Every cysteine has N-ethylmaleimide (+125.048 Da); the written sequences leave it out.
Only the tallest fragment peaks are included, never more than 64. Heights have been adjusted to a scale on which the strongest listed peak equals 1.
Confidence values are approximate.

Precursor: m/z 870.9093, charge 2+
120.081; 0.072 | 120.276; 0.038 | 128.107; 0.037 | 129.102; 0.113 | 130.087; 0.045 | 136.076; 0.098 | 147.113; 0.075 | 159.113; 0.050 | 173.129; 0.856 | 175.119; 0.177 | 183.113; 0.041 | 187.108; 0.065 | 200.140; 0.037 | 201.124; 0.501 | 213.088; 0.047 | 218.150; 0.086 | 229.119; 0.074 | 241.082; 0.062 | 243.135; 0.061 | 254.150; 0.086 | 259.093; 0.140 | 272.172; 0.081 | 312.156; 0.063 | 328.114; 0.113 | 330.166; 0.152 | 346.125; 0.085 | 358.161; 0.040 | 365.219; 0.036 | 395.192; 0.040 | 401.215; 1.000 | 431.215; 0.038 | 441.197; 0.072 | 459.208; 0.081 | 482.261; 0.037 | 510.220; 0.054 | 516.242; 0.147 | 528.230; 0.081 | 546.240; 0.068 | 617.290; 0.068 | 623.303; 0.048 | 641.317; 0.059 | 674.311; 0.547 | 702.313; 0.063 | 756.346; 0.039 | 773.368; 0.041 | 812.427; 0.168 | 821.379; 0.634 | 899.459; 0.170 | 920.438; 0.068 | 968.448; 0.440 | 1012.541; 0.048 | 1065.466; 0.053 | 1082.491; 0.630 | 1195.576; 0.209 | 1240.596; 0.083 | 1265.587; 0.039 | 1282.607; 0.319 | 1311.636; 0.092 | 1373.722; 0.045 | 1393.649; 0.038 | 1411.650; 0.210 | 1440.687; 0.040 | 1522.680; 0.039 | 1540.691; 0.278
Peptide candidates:
1) TVEQ(deam)SLNFFGTDPER (near certain, 99%)
Modified residues: deamidation on Q4 | Monoisotopic mass: 1739.8002 Da | Precursor mass error: +2.2 ppm | Bond coverage: 12 of 14 | Protein match: Calcium-transporting ATPase sarcoplasmic/endoplasmic reticulum type (SERCA, P22700) | Location: 8-22 | Taxon: Drosophila melanogaster
Labelled peaks: y3 = 401.22, a2 = 173.13, y7 = 821.38, y9 = 1082.49, y6 = 674.31, b2 = 201.12, y8 = 968.45, y11 = 1282.61, y13 = 1540.69, y12 = 1411.65, y10 = 1195.58, y1 = 175.12, b3 = 330.17, y4 = 516.24, int EQ(deam) = 259.09, int EQ(deam)S-H2O = 328.11, int EQ(deam)S = 346.13, b5-H2O = 528.23, b4 = 459.21, int VE = 229.12, imm(F) = 120.08, b4-H2O = 441.20, y5 = 617.29, b8 = 920.44, b5 = 546.24, b3-H2O = 312.16, int EQ(deam)-H2O = 241.08, b6-H2O = 641.32, y9-NH3 = 1065.47, int DP = 213.09, b2-H2O = 183.11, b7 = 773.37, int VEQ(deam) = 358.16, y13-H2O = 1522.68, b7-NH3 = 756.35, y11-NH3 = 1265.59, y12-H2O = 1393.65, a4 = 431.22

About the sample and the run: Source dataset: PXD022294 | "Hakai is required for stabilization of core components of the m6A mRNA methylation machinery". Origin (species): Drosophila melanogaster. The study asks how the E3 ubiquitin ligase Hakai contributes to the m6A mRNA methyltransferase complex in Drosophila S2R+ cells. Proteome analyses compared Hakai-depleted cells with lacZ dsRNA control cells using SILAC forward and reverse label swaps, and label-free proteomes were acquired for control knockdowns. Sample details: strain: S2R+; material: cells; genotype: control knockdown (lacZ dsRNA). Digestion protease: trypsin. The measurements used Q Exactive Plus as the mass spectrometer and HCD for fragmentation.